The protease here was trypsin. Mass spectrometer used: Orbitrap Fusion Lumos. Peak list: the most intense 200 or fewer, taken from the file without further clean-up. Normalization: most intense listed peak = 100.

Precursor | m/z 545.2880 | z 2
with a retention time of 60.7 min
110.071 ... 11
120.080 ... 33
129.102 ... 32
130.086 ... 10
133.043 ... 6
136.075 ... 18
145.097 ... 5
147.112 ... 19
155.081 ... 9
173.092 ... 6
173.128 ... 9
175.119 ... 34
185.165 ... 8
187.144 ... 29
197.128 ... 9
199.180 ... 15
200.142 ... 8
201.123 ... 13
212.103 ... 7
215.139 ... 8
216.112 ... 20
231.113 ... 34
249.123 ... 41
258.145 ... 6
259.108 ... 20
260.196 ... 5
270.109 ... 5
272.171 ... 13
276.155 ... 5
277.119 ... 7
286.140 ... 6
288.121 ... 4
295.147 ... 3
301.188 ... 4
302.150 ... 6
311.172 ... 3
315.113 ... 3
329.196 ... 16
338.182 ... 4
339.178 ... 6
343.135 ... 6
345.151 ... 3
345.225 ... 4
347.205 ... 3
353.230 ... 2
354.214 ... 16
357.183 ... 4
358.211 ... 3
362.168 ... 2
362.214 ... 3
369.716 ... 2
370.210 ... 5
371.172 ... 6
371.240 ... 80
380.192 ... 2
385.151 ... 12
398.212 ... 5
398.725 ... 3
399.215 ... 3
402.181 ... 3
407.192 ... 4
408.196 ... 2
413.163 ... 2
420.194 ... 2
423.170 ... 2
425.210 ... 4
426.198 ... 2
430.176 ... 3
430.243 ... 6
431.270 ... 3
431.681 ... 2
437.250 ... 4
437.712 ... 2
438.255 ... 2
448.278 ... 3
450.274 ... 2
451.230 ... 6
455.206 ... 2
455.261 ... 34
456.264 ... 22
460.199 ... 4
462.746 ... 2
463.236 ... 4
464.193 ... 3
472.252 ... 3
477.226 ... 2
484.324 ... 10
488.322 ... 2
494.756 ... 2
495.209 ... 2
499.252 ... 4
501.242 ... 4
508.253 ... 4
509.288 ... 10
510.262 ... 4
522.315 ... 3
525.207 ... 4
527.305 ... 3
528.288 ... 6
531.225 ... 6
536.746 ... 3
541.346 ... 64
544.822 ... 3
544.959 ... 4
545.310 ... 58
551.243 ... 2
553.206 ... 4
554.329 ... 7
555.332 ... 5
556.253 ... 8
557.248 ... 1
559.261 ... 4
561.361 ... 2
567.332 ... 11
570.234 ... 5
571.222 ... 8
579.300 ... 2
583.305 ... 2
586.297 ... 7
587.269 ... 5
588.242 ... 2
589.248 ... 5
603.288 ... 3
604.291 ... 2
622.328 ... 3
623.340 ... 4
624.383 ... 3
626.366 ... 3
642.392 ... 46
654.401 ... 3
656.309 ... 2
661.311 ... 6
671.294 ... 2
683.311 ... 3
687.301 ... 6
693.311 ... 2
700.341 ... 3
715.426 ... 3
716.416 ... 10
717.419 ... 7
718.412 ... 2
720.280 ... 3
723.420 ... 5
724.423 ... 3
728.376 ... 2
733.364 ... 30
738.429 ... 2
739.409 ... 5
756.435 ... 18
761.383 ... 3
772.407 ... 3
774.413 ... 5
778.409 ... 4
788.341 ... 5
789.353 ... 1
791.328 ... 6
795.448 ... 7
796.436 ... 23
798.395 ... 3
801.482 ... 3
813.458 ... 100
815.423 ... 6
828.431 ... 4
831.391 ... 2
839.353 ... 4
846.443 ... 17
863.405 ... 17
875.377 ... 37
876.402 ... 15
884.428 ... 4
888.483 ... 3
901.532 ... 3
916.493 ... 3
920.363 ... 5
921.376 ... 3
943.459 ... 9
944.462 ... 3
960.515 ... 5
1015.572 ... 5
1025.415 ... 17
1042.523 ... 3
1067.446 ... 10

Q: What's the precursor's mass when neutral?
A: 1088.561 Da; that is (m/z − 1.00728) times 2.

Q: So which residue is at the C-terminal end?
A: Arginine, i.e. R.

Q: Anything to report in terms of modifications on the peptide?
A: Modifications to report: none.

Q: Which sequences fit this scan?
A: EFGNTGLPVR
Conf.: high, 99%
Other contenders: none

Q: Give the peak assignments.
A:
mz,ion
120.080,Imm-F
175.119,y1
197.128,int(PV)
249.123,a2
259.108,b2-H2O
277.119,b2
353.230,y3-H2O
354.214,y3-NH3
369.716,y7-H2O(2+)
370.210,y7-NH3(2+)
371.240,y3
430.176,b4-H2O
472.252,y9-NH3(2+)
484.324,y4
531.225,b5-H2O
541.346,y5
588.242,b6-H2O
624.383,y6-H2O
642.392,y6
738.429,y7-H2O
739.409,y7-NH3
756.435,y7
795.448,y8-H2O
796.436,y8-NH3
813.458,y8
Probable co-eluting peptide: ATDFVVPGPGK (2+), giving y1 147.112, b2 173.092, b3 288.121, y3 301.188, y4 358.211, y5 455.261, y6 554.329